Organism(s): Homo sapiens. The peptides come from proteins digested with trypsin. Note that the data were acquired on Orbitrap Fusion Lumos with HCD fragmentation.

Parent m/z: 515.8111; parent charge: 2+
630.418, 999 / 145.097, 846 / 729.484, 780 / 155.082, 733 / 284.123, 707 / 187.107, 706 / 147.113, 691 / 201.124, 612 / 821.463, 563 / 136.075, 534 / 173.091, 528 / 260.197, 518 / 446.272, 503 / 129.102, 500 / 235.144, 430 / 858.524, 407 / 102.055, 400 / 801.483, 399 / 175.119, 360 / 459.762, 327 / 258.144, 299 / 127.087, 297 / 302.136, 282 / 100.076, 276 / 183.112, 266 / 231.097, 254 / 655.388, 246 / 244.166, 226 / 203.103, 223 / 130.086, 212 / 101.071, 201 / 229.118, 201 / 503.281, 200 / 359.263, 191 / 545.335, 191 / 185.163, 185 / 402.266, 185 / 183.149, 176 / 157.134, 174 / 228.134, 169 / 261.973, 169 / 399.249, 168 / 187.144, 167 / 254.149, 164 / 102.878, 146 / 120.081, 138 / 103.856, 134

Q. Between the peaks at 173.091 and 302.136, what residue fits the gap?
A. Gap of 129.045 observed, consistent with residue mass 129.043 for glutamate (E).

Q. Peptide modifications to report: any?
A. None.

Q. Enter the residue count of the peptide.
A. It has 10 residues.

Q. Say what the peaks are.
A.
- 147.113: y1 +K
- 260.197: y2 +L
- 359.263: y3 +V
- 630.418: y6 +LSA
- 729.484: y7 +V
- 858.524: y8 +E
- 173.091: b2 +AT
- 302.136: b3 +E
- 129.102: y1-18
- 130.086: y1-17
- 155.082: b2-18
- 284.123: b3-18
- 145.097: a2
- 183.112: int. LS-18
- 201.124: int. LS
- 203.103: int. TE-28
- 229.118: int. EV
- 231.097: int. TE
- 258.144: int. SAV
- 102.055: immonium E

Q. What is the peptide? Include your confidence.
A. ATEVLSAVLK
Chance of being right: 99%

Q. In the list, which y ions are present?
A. y1, y2, y3, y6, y7 and y8.

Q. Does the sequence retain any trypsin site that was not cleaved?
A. There are none.

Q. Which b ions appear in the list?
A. b2 and b3.

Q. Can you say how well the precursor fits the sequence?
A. Compared with the calculated m/z (515.8108), the error amounts to +0.6 ppm.